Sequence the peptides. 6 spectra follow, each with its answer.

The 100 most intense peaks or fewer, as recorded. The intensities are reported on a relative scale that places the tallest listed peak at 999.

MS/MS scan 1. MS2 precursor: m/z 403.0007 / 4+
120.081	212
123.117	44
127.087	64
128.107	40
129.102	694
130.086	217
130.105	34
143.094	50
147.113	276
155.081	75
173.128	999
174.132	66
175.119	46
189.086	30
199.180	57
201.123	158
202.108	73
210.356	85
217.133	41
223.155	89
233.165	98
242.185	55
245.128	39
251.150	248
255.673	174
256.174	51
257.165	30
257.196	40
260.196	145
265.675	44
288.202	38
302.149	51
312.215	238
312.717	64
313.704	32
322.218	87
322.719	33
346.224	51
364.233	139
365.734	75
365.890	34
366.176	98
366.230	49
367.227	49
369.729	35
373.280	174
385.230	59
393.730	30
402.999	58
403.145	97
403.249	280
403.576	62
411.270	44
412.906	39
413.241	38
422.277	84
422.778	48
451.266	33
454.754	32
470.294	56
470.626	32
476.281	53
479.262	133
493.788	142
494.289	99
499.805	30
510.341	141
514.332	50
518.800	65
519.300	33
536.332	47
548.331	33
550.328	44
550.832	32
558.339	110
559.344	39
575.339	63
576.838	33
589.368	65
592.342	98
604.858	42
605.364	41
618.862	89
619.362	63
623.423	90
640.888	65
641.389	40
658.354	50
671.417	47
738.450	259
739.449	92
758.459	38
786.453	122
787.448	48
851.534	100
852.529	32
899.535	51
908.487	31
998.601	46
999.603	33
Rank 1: SLKKGPFIDLHLLK [confident, 99%]
Explained intensity: 70%
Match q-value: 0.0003
Marked peaks:
147.113 y1
260.196 y2
373.280 y3
510.341 y4
255.673 y4^2
623.423 y5
312.215 y5^2
738.450 y6
369.729 y6^2
851.534 y7
998.601 y8
499.805 y8^2
548.331 y9^2
365.890 y9^3
576.838 y10^2
640.888 y11^2
470.294 y12^3
201.123 b2
514.332 b5
758.459 b7
493.788 b9^2
550.328 b10^2
618.862 b11^2
412.906 b11^3
129.102 y1-H2O
130.086 y1-NH3
242.185 y2-H2O
173.128 a2
402.999 prec^4
127.087 int(GP-CO)
155.081 int(GP)
217.133 int(PF-CO)
223.155 int(LH-CO)
245.128 int(PF)
251.150 int(LH)
257.196 int(KK)
302.149 int(GPF)
364.233 int(LHL)
366.176 int(DLH)
411.270 int(KKGP)
479.262 int(IDLH)
120.081 imm F
130.105 y1-H2O iso1
174.132 a2 iso1
256.174 y4^2 iso1
312.717 y5^2 iso1
413.241 b11^3 iso1
470.626 y12^3 iso1
494.289 b9^2 iso1
550.832 b10^2 iso1
619.362 b11^2 iso1
641.389 y11^2 iso1
739.449 y6 iso1
999.603 y8 iso1

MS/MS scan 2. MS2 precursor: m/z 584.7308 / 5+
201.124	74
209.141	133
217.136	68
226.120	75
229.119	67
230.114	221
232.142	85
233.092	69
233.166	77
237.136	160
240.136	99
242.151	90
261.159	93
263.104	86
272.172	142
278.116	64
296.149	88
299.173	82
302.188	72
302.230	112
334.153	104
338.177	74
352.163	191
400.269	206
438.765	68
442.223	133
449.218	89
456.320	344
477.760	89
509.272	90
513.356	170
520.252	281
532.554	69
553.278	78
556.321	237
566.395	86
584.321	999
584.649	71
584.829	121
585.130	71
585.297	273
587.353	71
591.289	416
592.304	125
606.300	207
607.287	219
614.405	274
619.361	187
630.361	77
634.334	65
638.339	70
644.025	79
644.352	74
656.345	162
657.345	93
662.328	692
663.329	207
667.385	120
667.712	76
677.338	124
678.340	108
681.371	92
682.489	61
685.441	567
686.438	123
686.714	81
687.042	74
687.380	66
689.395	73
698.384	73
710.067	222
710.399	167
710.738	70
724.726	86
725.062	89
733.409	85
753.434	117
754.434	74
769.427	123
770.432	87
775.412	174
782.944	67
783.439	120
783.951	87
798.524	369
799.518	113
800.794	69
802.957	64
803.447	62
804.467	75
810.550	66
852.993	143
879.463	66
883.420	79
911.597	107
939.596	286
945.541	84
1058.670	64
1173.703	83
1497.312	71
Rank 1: HVDPAAAIQQGKVESSKDFLIATLKPR [confident, 99%]
Explained intensity: 41%
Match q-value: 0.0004
Marked peaks:
272.172 y2
400.269 y3
513.356 y4
614.405 y5
685.441 y6
798.524 y7
911.597 y8
1058.670 y9
1173.703 y10
587.353 y10^2
802.957 y14^2
630.361 y17^3
753.434 y20^3
800.794 y22^3
237.136 b2
352.163 b3
449.218 b4
520.252 b5
591.289 b6
296.149 b6^2
662.328 b7
775.412 b8
334.153 b3-H2O
209.141 a2
634.334 a7
201.124 int(VE-CO)
229.119 int(VE)
233.166 int(FL-CO)
240.136 int(PAA)
242.151 int(IQ)
261.159 int(FL)
263.104 int(DF)
663.329 b7 iso1
686.438 y6 iso1

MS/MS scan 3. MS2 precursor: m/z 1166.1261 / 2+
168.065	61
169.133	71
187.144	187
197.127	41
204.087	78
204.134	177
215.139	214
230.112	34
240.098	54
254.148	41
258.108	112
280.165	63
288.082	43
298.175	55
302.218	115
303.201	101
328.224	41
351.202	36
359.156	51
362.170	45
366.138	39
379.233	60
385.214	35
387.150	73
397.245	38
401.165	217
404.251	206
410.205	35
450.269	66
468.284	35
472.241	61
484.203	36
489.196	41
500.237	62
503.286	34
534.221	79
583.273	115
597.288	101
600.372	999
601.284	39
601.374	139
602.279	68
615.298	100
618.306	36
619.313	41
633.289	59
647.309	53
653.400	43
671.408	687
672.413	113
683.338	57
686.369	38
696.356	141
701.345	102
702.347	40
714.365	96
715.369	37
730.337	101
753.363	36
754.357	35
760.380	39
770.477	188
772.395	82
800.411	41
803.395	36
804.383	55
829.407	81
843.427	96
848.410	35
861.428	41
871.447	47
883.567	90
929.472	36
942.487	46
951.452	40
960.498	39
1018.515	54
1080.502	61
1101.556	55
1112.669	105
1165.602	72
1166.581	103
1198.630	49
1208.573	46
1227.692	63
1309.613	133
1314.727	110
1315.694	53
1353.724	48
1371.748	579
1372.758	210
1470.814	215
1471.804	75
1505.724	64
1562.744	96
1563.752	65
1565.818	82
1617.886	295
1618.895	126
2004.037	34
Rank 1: TIIGDDVFVGSDSQLVAPVTIGK [fairly confident, 90%]
Explained intensity: 38%
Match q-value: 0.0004
Marked peaks:
204.134 y2
1112.669 y11
1227.692 y12
1314.727 y13
1371.748 y14
686.369 y14^2
1470.814 y15
1617.886 y16
2004.037 y20
215.139 b2
328.224 b3
615.298 b6
714.365 b7
861.428 b8
960.498 b9
1353.724 y14-H2O
197.127 b2-H2O
597.288 b6-H2O
696.356 b7-H2O
843.427 b8-H2O
942.487 b9-H2O
187.144 a2
280.165 int(PVT-H2O)
288.082 int(GDD)
298.175 int(PVT)
359.156 int(VGSD)
362.170 int(DVF)
387.150 int(GDDV)
401.165 int(IGDD)
468.284 int(PVTIG)
715.369 b7 iso1
1372.758 y14 iso1
1618.895 y16 iso1

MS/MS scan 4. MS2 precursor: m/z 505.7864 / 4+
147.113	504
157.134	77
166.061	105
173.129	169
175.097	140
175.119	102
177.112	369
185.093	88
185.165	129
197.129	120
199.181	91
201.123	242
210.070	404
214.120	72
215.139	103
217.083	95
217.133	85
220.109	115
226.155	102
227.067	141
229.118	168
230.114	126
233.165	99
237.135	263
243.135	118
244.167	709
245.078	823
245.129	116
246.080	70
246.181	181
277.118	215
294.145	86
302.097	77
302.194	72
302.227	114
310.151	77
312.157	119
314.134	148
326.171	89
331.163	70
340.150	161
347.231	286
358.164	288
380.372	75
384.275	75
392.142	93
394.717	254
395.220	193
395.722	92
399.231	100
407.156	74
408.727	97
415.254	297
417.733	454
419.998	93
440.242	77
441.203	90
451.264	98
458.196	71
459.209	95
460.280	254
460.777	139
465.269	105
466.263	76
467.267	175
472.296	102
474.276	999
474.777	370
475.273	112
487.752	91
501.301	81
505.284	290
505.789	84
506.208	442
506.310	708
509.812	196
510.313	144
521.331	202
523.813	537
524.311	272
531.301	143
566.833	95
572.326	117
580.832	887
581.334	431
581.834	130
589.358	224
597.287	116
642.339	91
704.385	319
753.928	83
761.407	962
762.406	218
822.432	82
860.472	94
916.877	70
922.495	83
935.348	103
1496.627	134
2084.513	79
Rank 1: RVKHPSEIVNVGDEITVK [confident, 99%]
Explained intensity: 42%
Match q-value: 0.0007
Marked peaks:
147.113 y1
246.181 y2
347.231 y3
589.358 y5
704.385 y6
761.407 y7
860.472 y8
384.275 b3
521.331 b4
417.733 b7^2
474.276 b8^2
523.813 b9^2
580.832 b10^2
572.326 y5-NH3
408.727 b7-H2O^2
465.269 b8-H2O^2
505.789 prec^4
302.097 int(GDE)
314.134 int(PSE)
340.150 int(DEI-H2O)
358.164 int(DEI)
459.209 int(DEIT)
474.777 b8^2 iso1
524.311 b9^2 iso1
581.334 b10^2 iso1
581.834 b10^2 iso2
762.406 y7 iso1

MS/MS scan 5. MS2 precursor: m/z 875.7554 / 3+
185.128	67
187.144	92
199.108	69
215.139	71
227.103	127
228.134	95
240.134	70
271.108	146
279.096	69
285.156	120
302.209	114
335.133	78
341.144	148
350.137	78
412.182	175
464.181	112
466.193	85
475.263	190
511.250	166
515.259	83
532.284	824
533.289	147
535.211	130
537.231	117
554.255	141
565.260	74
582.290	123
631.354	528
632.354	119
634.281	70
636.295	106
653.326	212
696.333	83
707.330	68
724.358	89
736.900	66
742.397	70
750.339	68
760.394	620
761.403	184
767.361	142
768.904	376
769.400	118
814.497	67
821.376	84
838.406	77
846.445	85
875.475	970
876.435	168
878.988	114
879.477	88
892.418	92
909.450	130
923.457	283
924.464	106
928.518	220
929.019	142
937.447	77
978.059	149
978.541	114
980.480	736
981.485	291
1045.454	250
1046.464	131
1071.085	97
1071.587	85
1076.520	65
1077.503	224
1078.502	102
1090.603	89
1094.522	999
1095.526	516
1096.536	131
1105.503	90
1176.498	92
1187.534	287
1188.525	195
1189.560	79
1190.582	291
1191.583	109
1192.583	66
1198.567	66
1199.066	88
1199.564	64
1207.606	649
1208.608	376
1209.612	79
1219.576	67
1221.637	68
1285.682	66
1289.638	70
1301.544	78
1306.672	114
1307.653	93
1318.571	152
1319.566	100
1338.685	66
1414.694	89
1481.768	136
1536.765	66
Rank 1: AAPETAIANAYDMVINGYEVGGGSVR [fairly confident, 90%]
Explained intensity: 52%
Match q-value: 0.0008
Marked peaks:
475.263 y5
532.284 y6
631.354 y7
760.394 y8
923.457 y9
980.480 y10
1094.522 y11
1207.606 y12
1306.672 y13
240.134 b3
515.259 y6-NH3
1076.520 y11-H2O
1077.503 y11-NH3
1190.582 y12-NH3
1289.638 y13-NH3
185.128 int(AI)
199.108 int(PE-CO)
227.103 int(PE)
228.134 int(IN)
279.096 int(YD)
285.156 int(ING)
335.133 int(NGY)
350.137 int(AYD)
464.181 int(NAYD)
533.289 y6 iso1
632.354 y7 iso1
761.403 y8 iso1
924.464 y9 iso1
981.485 y10 iso1
1078.502 y11-NH3 iso1
1095.526 y11 iso1
1096.536 y11 iso2
1191.583 y12-NH3 iso1
1192.583 y12-NH3 iso2
1208.608 y12 iso1
1209.612 y12 iso2

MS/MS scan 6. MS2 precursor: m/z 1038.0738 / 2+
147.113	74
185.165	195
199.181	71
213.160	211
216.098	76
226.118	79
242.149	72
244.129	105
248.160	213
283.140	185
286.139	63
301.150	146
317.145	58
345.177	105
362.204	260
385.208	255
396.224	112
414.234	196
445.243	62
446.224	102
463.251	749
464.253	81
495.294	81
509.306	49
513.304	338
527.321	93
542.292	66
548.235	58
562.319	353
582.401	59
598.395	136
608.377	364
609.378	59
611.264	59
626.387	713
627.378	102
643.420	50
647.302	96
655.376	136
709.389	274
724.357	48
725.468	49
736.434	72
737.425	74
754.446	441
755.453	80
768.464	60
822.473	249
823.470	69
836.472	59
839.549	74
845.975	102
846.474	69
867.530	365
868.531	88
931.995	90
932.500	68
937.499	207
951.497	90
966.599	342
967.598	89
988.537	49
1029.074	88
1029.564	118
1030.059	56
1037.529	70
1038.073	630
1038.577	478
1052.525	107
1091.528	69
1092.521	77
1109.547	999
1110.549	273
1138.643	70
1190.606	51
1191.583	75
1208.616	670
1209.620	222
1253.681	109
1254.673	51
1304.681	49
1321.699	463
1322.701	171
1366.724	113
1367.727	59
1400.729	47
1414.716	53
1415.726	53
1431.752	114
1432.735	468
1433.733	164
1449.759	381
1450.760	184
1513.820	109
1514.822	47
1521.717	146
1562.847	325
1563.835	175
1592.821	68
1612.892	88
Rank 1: VLGDKIQLVGDDLFVTNTK [confident, 99%]
Explained intensity: 85%
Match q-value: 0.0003
Marked peaks:
147.113 y1
248.160 y2
362.204 y3
463.251 y4
562.319 y5
709.389 y6
822.473 y7
937.499 y8
1052.525 y9
1109.547 y10
1208.616 y11
1321.699 y12
1449.759 y13
1562.847 y14
845.975 y15^2
931.995 y17^2
988.537 y18^2
213.160 b2
385.208 b4
513.304 b5
626.387 b6
754.446 b7
867.530 b8
966.599 b9
1138.643 b11
1253.681 b12
1513.820 b14
1612.892 b15
345.177 y3-NH3
445.243 y4-H2O
446.224 y4-NH3
1091.528 y10-H2O
1092.521 y10-NH3
1190.606 y11-H2O
1191.583 y11-NH3
1304.681 y12-NH3
1431.752 y13-H2O
1432.735 y13-NH3
495.294 b5-H2O
608.377 b6-H2O
736.434 b7-H2O
737.425 b7-NH3
185.165 a2
598.395 a6
1029.074 prec-H2O^2
1038.073 prec^2
216.098 int(TN)
242.149 int(IQ)
244.129 int(DK)
286.139 int(LGD)
301.150 int(GDK)
317.145 int(TNT)
414.234 int(LGDK)
464.253 y4 iso1
609.378 b6-H2O iso1
755.453 b7 iso1
823.470 y7 iso1
846.474 y15^2 iso1
868.531 b8 iso1
932.500 y17^2 iso1
967.598 b9 iso1
1038.577 prec^2 iso1
1110.549 y10 iso1
1209.620 y11 iso1
1322.701 y12 iso1
1433.733 y13-NH3 iso1
1450.760 y13 iso1
1514.822 b14 iso1

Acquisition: Protein digestion was performed with trypsin. MS instrument: Q Exactive HF | fragmentation: HCD.